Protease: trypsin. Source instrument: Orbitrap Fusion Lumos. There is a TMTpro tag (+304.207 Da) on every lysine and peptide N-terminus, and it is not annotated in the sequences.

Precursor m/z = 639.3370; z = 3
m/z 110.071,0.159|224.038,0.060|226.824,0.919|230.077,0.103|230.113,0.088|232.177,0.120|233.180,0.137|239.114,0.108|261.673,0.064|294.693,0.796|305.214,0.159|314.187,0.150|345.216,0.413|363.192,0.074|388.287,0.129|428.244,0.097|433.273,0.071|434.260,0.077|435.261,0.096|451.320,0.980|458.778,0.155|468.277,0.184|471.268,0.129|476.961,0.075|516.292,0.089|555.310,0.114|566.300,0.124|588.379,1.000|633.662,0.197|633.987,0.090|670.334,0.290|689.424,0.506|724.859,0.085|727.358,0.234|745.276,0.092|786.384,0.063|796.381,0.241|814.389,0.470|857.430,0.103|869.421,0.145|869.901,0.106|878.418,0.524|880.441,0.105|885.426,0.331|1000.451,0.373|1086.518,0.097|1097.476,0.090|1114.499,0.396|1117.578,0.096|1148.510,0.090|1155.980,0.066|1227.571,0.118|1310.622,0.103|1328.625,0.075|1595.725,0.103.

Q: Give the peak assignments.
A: y1 (451.320), y2 (588.379), y2^2+ (294.693), y3 (689.424), y3^2+ (345.216), y5^2+ (458.778), y6^2+ (516.292), y11^2+ (724.859), b1 (468.277), b2 (555.310), b3 (670.334), b4 (727.358), b5 (814.389), b6 (885.426), b7 (1000.451), b8 (1114.499), b9 (1227.571), b10 (1328.625), b5-18 (796.381), b8-17 (1097.476), b10-18 (1310.622), a6 (857.430), parent-17^3+ (633.662), int. N[Deamidated]N (230.077), int. TH (239.114), imm(H) (110.071), cleaved tag (305.214)

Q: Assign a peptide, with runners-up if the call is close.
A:
1. YSDGSAN[Deamidated]NLTHK | near certain

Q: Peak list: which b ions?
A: b1, b2, b3, b4, b5, b6, b7, b8, b9 and b10.

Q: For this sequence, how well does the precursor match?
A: The theoretical m/z is 639.3384, which gives an error of -2.1 ppm.